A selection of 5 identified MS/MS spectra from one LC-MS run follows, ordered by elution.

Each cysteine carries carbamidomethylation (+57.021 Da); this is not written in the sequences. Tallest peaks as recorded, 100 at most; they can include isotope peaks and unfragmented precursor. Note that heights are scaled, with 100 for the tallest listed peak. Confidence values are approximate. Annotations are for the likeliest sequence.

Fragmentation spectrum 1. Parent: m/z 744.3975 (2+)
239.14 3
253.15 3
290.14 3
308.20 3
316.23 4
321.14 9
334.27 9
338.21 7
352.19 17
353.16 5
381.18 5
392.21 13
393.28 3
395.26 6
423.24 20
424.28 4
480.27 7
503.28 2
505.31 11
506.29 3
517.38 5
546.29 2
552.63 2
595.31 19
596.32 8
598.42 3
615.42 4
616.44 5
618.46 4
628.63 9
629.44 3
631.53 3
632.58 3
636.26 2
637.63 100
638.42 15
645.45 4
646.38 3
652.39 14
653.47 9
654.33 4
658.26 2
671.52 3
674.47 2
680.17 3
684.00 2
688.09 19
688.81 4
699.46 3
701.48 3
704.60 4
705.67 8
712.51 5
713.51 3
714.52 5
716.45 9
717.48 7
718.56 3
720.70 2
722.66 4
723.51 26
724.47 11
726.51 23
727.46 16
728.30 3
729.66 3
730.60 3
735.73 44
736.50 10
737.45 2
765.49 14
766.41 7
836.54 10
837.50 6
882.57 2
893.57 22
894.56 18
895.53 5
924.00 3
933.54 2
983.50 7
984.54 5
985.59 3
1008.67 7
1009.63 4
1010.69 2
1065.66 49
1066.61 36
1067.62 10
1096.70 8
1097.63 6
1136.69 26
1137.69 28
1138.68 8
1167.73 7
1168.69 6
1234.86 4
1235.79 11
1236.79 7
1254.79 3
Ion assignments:
m/z 321.14: y3
m/z 392.21: y4
m/z 505.31: y5
m/z 723.51: y7
m/z 836.54: y8
m/z 893.57: y9
m/z 1008.67: y10
m/z 1065.66: y11
m/z 1136.69: y12
m/z 637.63: y13^2
m/z 688.09: y14^2
m/z 352.19: b3
m/z 423.24: b4
m/z 480.27: b5
m/z 595.31: b6
m/z 765.49: b8
m/z 983.50: b10
m/z 1096.70: b11
m/z 1167.73: b12
m/z 1254.79: b13
m/z 334.27: b3-H2O
m/z 395.26: a4
m/z 652.39: y6 or b7
m/z 735.73: precursor-H2O^2
m/z 353.16: b3+i
m/z 393.28: y4+i
m/z 424.28: b4+i
m/z 506.29: y5+i
m/z 596.32: b6+i
m/z 724.47: y7+i
m/z 766.41: b8+i
m/z 837.50: y8+i
m/z 984.54: b10+i
m/z 1009.63: y10+i
m/z 1066.61: y11+i
m/z 1097.63: b11+i
m/z 1168.69: b12+i
Hits:
#1 ITHAGDGIAFLASSK (confident, 99%)
Modified residues: none
Taxon: Cutibacterium granulosum
Residues the ladder does not order: A9-F10, S14-K15

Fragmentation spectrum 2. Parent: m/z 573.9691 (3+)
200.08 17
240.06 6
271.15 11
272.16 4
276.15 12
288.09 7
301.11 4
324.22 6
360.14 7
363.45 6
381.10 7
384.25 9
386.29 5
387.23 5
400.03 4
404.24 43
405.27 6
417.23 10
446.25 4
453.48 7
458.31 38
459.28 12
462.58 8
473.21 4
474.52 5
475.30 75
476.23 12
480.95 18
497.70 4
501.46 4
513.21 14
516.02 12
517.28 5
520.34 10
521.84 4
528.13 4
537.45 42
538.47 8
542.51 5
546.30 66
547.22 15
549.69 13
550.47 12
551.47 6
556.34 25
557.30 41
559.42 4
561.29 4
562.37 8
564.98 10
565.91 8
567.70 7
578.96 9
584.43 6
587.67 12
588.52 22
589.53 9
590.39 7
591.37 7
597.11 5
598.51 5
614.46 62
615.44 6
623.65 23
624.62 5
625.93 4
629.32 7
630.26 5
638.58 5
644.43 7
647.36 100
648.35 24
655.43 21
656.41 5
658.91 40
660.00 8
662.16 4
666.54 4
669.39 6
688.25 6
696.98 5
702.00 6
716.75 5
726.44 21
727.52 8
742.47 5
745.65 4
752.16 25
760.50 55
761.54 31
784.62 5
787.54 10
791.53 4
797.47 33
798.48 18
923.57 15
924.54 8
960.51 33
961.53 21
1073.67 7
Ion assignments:
m/z 276.15: y2
m/z 404.24: y3
m/z 475.30: y4
m/z 546.30: y5
m/z 647.36: y6
m/z 760.50: y7
m/z 923.57: y8
m/z 462.58: y8^2
m/z 200.08: b2
m/z 271.15: b3
m/z 384.25: b4
m/z 513.21: b5
m/z 584.43: b6
m/z 655.43: b7
m/z 726.44: b8
m/z 797.47: b9
m/z 960.51: b10
m/z 480.95: b10^2
m/z 1073.67: b11
m/z 537.45: b11^2
m/z 623.65: b13^2
m/z 658.91: b14^2
m/z 787.54: b16^2
m/z 386.29: y3-H2O
m/z 458.31: y4-NH3
m/z 742.47: y7-H2O
m/z 752.16: y15-H2O^2
m/z 578.96: b12-H2O^2
m/z 614.46: b13-H2O^2
m/z 556.34: a6
m/z 405.27: y3+i
m/z 459.28: y4-NH3+i
m/z 476.23: y4+i
m/z 547.22: y5+i
m/z 648.35: y6+i
m/z 656.41: b7+i
m/z 727.52: b8+i
m/z 761.54: y7+i
m/z 798.48: b9+i
m/z 924.54: y8+i
m/z 961.53: b10+i
Hits:
#1 AQALEAAAAYLTAAQEK (confident, 99%)
Modified residues: none
Residues the ladder does not order: A1-Q2

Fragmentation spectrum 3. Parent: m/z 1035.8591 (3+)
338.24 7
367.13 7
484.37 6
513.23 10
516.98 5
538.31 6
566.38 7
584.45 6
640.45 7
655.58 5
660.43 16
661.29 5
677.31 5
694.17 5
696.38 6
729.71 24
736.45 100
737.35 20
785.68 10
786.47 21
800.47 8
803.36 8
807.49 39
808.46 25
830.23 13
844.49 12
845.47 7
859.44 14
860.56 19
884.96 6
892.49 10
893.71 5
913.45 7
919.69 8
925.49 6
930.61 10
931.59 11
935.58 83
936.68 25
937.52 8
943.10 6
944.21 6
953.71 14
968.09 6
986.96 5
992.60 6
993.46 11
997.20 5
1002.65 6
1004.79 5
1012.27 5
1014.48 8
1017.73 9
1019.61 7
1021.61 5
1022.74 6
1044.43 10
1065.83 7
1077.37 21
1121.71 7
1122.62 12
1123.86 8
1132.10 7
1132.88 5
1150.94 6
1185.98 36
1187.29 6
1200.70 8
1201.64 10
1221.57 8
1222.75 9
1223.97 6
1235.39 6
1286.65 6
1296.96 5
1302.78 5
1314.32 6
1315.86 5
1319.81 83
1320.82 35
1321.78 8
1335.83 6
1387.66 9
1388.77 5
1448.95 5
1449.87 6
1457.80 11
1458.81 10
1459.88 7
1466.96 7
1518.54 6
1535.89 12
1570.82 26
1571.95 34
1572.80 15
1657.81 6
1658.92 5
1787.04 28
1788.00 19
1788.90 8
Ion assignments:
m/z 338.24: y2
m/z 538.31: y4
m/z 736.45: y6
m/z 807.49: y7
m/z 935.58: y8
m/z 1121.71: y10
m/z 1222.75: y11
m/z 1319.81: y12
m/z 660.43: y12^2
m/z 1535.89: y14
m/z 860.56: y16^2
m/z 953.71: y17^2
m/z 1017.73: y18^2
m/z 844.49: b8
m/z 1200.70: b11
m/z 1457.80: b13
m/z 1570.82: b14
m/z 1657.81: b15
m/z 1787.04: b16
m/z 993.46: b18^2
m/z 1185.98: b22^2
m/z 1302.78: y12-NH3
m/z 1122.62: y20-H2O^2
m/z 884.96: b16-H2O^2
m/z 1077.37: b20-H2O^2
m/z 930.61: a9
m/z 737.35: y6+i
m/z 808.46: y7+i
m/z 845.47: b8+i
m/z 936.68: y8+i
m/z 1320.82: y12+i
m/z 1458.81: b13+i
m/z 1658.92: b15+i
m/z 1788.00: b16+i
Hits:
#1 APVVFCAVNNQWAISEPTSVQAPTSLYR (confident, 99%)
Modified residues: only the fixed ones
Residues the ladder does not order: A1-V8, S19-V20, P23-T24, S25-L26, Y27-R28

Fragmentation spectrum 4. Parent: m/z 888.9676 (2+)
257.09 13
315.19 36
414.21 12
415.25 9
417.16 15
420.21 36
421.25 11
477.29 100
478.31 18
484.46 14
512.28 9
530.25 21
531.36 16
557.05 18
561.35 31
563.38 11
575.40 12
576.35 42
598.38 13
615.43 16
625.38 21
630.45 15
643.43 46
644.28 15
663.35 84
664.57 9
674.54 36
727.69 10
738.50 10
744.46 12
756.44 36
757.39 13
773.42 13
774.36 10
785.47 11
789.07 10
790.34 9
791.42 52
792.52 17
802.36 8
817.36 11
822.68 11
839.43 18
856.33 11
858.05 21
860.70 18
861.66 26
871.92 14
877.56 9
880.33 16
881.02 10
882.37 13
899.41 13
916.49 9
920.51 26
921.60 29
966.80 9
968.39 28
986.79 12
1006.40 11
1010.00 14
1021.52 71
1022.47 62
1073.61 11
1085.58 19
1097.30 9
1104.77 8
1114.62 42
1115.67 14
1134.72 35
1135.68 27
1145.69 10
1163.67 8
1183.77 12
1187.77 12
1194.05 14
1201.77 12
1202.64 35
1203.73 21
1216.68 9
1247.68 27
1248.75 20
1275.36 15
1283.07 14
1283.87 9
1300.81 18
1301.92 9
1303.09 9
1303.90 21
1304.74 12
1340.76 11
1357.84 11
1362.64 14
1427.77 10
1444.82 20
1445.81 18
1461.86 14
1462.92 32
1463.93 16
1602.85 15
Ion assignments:
m/z 420.21: y4
m/z 477.29: y5
m/z 576.35: y6
m/z 663.35: y7
m/z 791.42: y8
m/z 920.51: y9
m/z 1021.52: y10
m/z 1134.72: y11
m/z 1247.68: y12
m/z 1362.64: y13
m/z 415.25: b4
m/z 530.25: b5
m/z 643.43: b6
m/z 756.44: b7
m/z 1114.62: b10
m/z 1201.77: b11
m/z 1300.81: b12
m/z 1357.84: b13
m/z 1444.82: b14
m/z 1602.85: b16
m/z 315.19: y3-H2O
m/z 773.42: y8-H2O
m/z 512.28: b5-H2O
m/z 625.38: b6-H2O
m/z 839.43: b8-H2O
m/z 1427.77: b14-NH3
m/z 615.43: a6 or y12-H2O^2
m/z 738.50: b7-H2O or y14^2
m/z 421.25: y4+i
m/z 478.31: y5+i
m/z 644.28: b6+i
m/z 757.39: b7+i
m/z 792.52: y8+i
m/z 1115.67: b10+i
m/z 1135.68: y11+i
m/z 1248.75: y12+i
m/z 1301.92: b12+i
m/z 1445.81: b14+i
Hits:
#1 IGMLDLLTEQSVGSGTR (confident, 99%)
Modified residues: none
Taxon: Cutibacterium granulosum
Residues the ladder does not order: I1-L4, G15-T16

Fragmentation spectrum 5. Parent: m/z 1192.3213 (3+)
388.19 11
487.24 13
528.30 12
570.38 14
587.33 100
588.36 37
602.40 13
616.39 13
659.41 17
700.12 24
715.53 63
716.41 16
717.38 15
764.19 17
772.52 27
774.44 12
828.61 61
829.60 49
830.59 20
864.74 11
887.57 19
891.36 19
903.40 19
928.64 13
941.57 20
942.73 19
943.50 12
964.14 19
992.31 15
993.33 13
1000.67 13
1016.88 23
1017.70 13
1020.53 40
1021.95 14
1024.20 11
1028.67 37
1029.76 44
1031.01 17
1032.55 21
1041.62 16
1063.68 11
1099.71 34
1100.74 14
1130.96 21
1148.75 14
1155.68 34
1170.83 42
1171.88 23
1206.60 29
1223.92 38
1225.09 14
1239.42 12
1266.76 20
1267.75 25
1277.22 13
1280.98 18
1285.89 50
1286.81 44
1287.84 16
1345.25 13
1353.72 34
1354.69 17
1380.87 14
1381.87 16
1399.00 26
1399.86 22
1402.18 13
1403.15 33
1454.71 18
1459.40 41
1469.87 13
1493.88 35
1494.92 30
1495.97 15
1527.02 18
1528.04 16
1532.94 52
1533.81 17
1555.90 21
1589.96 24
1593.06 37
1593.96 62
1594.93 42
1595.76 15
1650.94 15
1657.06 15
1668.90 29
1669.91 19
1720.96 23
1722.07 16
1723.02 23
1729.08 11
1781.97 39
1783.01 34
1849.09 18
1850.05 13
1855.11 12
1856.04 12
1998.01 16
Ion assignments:
m/z 587.33: y5
m/z 715.53: y6
m/z 828.61: y7
m/z 941.57: y8
m/z 1028.67: y9
m/z 1099.71: y10
m/z 1170.83: y11
m/z 1285.89: y12
m/z 1399.00: y13
m/z 700.12: y13^2
m/z 1469.87: y14
m/z 1527.02: y15
m/z 764.19: y15^2
m/z 1855.11: y19
m/z 992.31: y21^2
m/z 1041.62: y22^2
m/z 1223.92: y25^2
m/z 659.41: b6
m/z 772.52: b7
m/z 887.57: b8
m/z 1266.76: b11
m/z 1493.88: b13
m/z 1593.06: b14
m/z 1720.96: b16
m/z 1849.09: b18
m/z 570.38: y5-NH3
m/z 1381.87: y13-NH3
m/z 1380.87: b12 or y13-H2O
m/z 588.36: y5+i
m/z 716.41: y6+i
m/z 1100.74: y10+i
m/z 1171.88: y11+i
m/z 1286.81: y12+i
m/z 1399.86: y13+i
m/z 1528.04: y15+i
m/z 1722.07: b16+i
m/z 1850.05: b18+i
m/z 1856.04: y19+i
Hits:
#1 GDIILFIDEIHNLVGAGAAEGAIDAASILKPMLAR (confident, 99%)
Modified residues: none
Residues the ladder does not order: G1-F6, E9-I10, N12-L13, G15-A16, G17-A18, A19-E20, P31-R35

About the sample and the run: Organism of origin: Cutibacterium granulosum DSM 20700. Digestion: trypsin. Fragmentation: CID; instrument: Orbitrap Fusion Lumos. Fragment tolerance: 0.5 m/z.